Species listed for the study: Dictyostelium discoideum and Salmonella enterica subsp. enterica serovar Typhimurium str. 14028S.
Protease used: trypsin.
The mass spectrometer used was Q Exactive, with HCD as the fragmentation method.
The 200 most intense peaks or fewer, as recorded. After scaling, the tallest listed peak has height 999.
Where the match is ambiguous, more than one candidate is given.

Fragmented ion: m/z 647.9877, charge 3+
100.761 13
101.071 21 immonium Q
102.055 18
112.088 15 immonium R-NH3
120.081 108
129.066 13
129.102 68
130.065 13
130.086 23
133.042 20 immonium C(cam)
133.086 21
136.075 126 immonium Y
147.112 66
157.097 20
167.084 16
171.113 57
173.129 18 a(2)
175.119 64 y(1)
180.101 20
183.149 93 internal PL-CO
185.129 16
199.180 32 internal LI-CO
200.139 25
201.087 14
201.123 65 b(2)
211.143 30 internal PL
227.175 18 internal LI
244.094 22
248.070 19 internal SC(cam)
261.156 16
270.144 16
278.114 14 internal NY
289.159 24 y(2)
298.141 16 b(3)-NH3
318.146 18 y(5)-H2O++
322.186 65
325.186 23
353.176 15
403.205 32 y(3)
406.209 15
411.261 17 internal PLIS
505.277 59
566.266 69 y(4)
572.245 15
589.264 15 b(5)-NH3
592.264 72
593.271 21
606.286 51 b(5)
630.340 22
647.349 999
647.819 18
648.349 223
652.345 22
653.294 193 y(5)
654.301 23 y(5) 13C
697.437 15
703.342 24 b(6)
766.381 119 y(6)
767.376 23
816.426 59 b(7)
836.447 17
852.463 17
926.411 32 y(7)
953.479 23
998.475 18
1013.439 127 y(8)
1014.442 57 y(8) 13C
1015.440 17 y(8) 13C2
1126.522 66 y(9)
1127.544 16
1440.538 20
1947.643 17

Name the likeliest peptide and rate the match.
LSNYQPLISC(cam)LSYNNR
How sure: 99%

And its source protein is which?
Vacuolar protein sorting-associated protein 35 (vps35, Q54C24, Dictyostelium discoideum), residues 419 to 434.

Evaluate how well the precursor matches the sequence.
Theoretical m/z = 647.9878, thus error = -0.1 ppm.